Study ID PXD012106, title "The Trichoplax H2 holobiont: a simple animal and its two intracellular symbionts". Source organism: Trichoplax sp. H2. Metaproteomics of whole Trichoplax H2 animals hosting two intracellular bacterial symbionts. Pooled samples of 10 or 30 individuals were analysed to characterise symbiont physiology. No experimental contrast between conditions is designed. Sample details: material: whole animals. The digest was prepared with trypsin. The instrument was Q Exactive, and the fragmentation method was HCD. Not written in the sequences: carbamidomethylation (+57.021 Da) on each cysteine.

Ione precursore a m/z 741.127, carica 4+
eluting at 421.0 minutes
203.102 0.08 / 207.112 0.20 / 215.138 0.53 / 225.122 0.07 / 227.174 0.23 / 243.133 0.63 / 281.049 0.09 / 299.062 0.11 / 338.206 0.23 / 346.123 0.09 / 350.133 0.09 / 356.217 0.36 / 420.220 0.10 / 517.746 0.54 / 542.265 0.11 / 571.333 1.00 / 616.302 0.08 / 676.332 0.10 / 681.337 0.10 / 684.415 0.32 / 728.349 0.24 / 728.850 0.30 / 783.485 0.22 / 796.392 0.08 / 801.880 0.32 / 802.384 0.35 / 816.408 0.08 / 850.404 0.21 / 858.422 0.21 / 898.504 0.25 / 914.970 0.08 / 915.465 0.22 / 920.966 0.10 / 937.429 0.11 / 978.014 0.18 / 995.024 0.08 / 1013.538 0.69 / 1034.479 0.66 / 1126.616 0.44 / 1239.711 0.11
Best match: GASKVEMIEHIMEFLLVPSSSGAQGSTR [90%]
Matched intensity: 32%
Bonds covered: 9 of 27
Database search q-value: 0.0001
Order not fixed by the main ion series: G1-E13, G22-Q24, G25-R28
Identified fragments: [(420.220, "y4"), (676.332, "y7"), (850.404, "y9"), (937.429, "y10"), (1034.479, "y11"), (517.746, "y11++"), (728.349, "b13++"), (801.880, "b14++"), (858.422, "b15++"), (914.970, "b16++"), (728.850, "b13++ isotope"), (802.384, "b14++ isotope")]